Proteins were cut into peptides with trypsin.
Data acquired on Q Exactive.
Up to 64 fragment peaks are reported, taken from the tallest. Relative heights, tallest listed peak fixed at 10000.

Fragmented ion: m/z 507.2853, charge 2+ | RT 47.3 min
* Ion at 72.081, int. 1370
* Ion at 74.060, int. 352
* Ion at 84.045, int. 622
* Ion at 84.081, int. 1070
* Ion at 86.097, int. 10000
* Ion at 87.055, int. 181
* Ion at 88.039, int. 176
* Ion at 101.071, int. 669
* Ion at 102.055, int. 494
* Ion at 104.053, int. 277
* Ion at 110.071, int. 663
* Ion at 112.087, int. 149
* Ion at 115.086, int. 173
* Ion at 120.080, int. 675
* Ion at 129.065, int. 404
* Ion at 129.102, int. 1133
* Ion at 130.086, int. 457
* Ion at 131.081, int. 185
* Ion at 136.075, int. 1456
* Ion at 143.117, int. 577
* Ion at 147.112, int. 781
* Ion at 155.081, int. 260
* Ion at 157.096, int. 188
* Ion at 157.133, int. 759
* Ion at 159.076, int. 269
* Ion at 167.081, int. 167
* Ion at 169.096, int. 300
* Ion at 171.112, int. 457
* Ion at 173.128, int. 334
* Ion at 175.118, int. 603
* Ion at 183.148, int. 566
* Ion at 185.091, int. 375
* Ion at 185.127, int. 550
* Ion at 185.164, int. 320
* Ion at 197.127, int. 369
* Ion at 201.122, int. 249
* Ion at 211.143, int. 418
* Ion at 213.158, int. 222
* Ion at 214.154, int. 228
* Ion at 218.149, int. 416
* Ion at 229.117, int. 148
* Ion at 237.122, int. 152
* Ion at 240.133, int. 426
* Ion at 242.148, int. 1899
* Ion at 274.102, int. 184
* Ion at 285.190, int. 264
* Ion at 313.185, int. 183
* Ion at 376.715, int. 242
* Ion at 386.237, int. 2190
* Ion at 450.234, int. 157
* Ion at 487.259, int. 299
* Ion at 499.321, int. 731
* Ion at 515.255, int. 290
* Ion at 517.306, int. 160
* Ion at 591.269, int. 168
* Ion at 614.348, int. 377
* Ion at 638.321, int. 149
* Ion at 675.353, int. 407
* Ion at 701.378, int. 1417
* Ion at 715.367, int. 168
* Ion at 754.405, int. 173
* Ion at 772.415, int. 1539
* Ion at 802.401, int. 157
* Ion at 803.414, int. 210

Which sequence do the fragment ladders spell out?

Precursor neutral mass is 1012.556 Da (m/z 507.2853, charge state 2+).

y fragments, read from the C-terminus, starting with one water and one proton (19.018):
y1 147.112: +128.094 = K
y2 218.149: +71.037 = A
y4 386.237: +168.088 = a gap that may be A + P (this step gives no order)
y5 499.321: +113.084 = L/I
y6 614.348: +115.027 = D
y7 701.378: +87.030 = S
y8 772.415: +71.037 = A
Gap between the last y ion and the whole peptide (MH+): 241.15 = a gap that may be L/I + Q (this step gives no order)

b-ion series, N-terminus onward, starting at 1.007 (a proton):
b 129.065: +128.058 = a gap that may be Q, or A + G (this step gives no order)
b 242.148: +113.083 = L/I
b 313.185: +71.037 = A

These singly charged ions give only part of the sequence: <128.058>LASDL<168.088>AK. Read L as L or I.

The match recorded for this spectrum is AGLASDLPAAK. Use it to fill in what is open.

- AG: calculated 128.059, observed 128.058
- PA: calculated 168.090, observed 168.088
Total: 1012.555 Da calculated, 1012.556 Da from the precursor.

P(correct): 99%
Fragment annotation: 84.08: Imm-K-NH3, 86.10: Imm-L/I, 88.04: Imm-D, 101.07: a_2, 129.07: b_2, 129.10: y_1-H2O, 130.09: y_1-NH3, 131.08: AS-CO internal, 143.12: GL-CO internal, 147.11: y_1, 157.13: LA-CO internal, 159.08: AS internal, 169.10: PA internal, 171.11: GL internal, 183.15: LP-CO internal, 185.13: LA internal, 201.12: y_2-NH3, 211.14: LP internal, 214.15: a_3, 218.15: y_2, 229.12: DL internal, 240.13: PAA internal, 242.15: b_3, 274.10: ASD internal, 285.19: a_4, 313.19: b_4, 386.24: y_4, 499.32: y_5, 614.35: y_6, 701.38: y_7, 754.41: y_8-H2O, 772.42: y_8